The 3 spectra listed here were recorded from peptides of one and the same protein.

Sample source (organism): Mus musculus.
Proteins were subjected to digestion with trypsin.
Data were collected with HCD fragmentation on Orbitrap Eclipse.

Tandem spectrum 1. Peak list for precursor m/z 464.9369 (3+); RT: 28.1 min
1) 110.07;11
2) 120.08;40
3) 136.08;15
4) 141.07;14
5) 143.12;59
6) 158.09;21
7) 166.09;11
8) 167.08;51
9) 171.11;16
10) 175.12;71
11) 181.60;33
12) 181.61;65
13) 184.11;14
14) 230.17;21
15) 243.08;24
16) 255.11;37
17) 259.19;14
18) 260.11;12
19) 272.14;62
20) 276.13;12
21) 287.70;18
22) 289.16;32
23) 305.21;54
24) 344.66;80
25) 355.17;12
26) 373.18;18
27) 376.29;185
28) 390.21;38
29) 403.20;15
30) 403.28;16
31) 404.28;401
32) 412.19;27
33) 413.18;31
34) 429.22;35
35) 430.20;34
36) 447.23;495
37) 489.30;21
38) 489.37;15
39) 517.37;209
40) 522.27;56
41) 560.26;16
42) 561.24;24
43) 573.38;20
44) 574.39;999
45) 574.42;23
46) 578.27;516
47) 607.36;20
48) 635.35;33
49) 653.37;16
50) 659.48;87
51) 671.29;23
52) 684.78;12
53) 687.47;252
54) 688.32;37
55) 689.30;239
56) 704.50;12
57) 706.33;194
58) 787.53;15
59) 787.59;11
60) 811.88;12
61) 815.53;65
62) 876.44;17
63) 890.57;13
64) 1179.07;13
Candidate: [TMTpro]-VIGLQMGTNR
Estimated confidence: 0.99
Next best: none
Peak annotations:
ion	m/z
b3	574.39
y5	578.27
y4	447.23
b1	404.28
b4	687.47
y6-NH3	689.30
b2	517.37
y6	706.33
a1	376.29
a4	659.48
y6-H2O(2+)	344.66
y1	175.12
b5	815.53
y2-NH3	272.14
IG-CO internal	143.12
tag ion	305.21
y3	390.21
y6-H2O	688.32
y4-H2O	429.22
y4-NH3	430.20
y2	289.16
y5-NH3	561.24
y1-NH3	158.09
y3-NH3	373.18
y8	876.44
IG internal	171.11
y5-H2O	560.26
a5	787.53
a2	489.37
QM internal	260.11

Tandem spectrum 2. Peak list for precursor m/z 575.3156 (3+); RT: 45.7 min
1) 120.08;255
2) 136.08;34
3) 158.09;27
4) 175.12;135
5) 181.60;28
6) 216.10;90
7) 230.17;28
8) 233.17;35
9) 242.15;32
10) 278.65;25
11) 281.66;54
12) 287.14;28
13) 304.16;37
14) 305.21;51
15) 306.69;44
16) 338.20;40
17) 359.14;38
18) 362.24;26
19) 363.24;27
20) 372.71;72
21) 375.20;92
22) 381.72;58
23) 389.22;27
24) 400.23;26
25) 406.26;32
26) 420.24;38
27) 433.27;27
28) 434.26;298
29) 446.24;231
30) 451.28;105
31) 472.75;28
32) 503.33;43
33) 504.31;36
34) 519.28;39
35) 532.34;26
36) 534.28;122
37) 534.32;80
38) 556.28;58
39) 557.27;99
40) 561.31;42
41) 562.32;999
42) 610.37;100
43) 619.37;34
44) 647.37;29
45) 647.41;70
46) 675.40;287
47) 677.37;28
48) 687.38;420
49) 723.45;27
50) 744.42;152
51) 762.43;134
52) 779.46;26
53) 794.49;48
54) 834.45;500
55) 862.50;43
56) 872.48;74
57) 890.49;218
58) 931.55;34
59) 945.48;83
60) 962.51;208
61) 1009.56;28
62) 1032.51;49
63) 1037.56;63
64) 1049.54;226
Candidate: [TMTpro]-EQISQFLQAAER
Estimated confidence: 0.99
Next best: none
Peak annotations:
ion	m/z
b2	562.32
y7	834.45
y6	687.38
b1	434.26
b3	675.40
F immonium	120.08
y4	446.24
y9	1049.54
b5	890.49
y8	962.51
b4-H2O	744.42
y1	175.12
b4	762.43
y5-NH3	557.27
y3	375.20
SQ internal	216.10
y8-NH3	945.48
a2	534.32
b5-H2O	872.48
a3	647.41
b6	1037.56
y5-H2O	556.28
tag ion	305.21
y9-NH3	1032.51
a5	862.50
y2	304.16
a1	406.26
QI internal	242.15
a6	1009.56
y2-NH3	287.14
y8-H2O(2+)	472.75
QFL internal	389.22
y1-NH3	158.09
y5-H2O(2+)	278.65

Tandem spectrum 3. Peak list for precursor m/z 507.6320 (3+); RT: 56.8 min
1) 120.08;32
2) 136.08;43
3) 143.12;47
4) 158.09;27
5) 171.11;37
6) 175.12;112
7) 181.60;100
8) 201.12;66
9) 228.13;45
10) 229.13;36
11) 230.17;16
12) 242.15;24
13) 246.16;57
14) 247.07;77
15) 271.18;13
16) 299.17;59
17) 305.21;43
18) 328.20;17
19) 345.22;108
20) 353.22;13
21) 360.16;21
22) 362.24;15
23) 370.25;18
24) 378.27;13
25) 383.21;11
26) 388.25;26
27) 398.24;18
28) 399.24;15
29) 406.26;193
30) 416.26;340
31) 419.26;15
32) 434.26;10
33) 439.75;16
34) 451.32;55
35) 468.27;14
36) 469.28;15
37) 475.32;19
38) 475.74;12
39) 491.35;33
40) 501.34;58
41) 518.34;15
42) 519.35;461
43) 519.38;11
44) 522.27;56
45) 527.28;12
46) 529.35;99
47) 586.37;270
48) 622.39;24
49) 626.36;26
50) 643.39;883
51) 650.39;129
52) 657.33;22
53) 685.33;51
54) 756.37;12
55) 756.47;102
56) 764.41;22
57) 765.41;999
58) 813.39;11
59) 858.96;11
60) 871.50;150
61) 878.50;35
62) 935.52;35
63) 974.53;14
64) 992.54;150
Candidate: [TMTpro]-TLMN[Deamidated]LGGLAVAR
Estimated confidence: 0.99
Next best: none
Peak annotations:
ion	m/z
b4	765.41
y7	643.39
b2	519.35
y4	416.26
y6	586.37
b1	406.26
y9	871.50
b7	992.54
b3	650.39
y1	175.12
y3	345.22
y8	756.47
y5	529.35
MN[Deamidated] internal	247.07
GGLA internal	299.17
b2-H2O	501.34
y2	246.16
LG-CO internal	143.12
LGG internal	228.13
tag ion	305.21
LG internal	171.11
y2-NH3	229.13
b5	878.50
b6	935.52
a2	491.35
y1-NH3	158.09
y7-NH3	626.36
a3	622.39
GLA internal	242.15
LMN[Deamidated] internal	360.16
y3-NH3	328.20
y4-NH3	399.24
b7-H2O	974.53
a1	378.27

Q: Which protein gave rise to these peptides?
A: Transgelin-2 (Tagln2, Q9WVA4).

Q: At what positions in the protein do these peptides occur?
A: EQISQFLQAAER (91-102), TLMNLGGLAVAR (128-139), VIGLQMGTNR (173-182).

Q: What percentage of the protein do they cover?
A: 34 of 199 residues covered (17%).